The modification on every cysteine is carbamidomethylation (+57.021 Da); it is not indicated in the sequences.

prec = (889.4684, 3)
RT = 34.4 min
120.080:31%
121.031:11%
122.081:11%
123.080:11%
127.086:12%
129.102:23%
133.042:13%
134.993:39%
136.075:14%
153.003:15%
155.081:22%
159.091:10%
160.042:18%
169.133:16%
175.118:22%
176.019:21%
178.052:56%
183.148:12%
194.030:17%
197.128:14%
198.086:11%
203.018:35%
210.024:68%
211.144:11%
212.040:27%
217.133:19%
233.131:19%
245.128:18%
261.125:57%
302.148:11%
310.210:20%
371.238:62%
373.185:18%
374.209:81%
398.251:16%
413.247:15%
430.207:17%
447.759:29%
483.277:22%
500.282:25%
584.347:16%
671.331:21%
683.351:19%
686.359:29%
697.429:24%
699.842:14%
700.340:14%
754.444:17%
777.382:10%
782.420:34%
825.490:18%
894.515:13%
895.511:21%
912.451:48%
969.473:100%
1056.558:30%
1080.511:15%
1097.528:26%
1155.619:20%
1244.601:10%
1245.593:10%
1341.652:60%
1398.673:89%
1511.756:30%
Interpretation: M(+15.99)LLPLLGACAVIGPFQGPEWEPVR
Probability: 99%
Alternatives: none
Modified residues: oxidation on M1 | Calculated monoisotopic mass: 2665.3760 Da | Mass error: +2.7 ppm | Intensity explained: 65% | Protein match: RIKEN cDNA 4930407I10 gene (4930407I10Rik, D3Z5T8) | Order taken from the database: M1-L2, P4-L5, C9-A10, P18-E19, P22-V23
Assignments: 120.080 = immonium F; 127.086 = internal-GP-CO; 133.042 = immonium C(cam); 155.081 = internal-GP; 159.091 = immonium W; 175.118 = y1; 183.148 = internal-LP-CO; 197.128 = b2-CH4SO; 211.144 = internal-LP; 217.133 = internal-PF-CO; 233.131 = a2; 245.128 = internal-PF; 261.125 = b2; 302.148 = internal-GPF; 310.210 = b3-CH4SO; 371.238 = y3; 373.185 = internal-PFQ; 374.209 = b3; 430.207 = internal-GPFQ; 500.282 = y4; 584.347 = b5; 671.331 = y11++; 686.359 = y5; 697.429 = b6; 699.842 = y12++; 700.340 = y12++ M+1; 754.444 = b7; 825.490 = b8; 912.451 = y7; 969.473 = y8; 1056.558 = b10; 1080.511 = y9-NH3; 1097.528 = y9; 1155.619 = b11; 1244.601 = y10; 1341.652 = y11; 1398.673 = y12; 1511.756 = y13

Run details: Organism: Mus musculus. Adult mouse testis lysate in nondenaturing buffer; IP with anti-SMG6, anti-SMG7 or rabbit IgG on Dynabeads Protein G; washed; nanoLC (C18, 30 min gradient) Orbitrap MS with HCD data-dependent acquisition. Sample details: material: testis lysate; treatment: immunoprecipitation with anti-SMG7. The peptides come from proteins digested with trypsin. Fragmentation by HCD; spectra measured on LTQ Orbitrap Elite.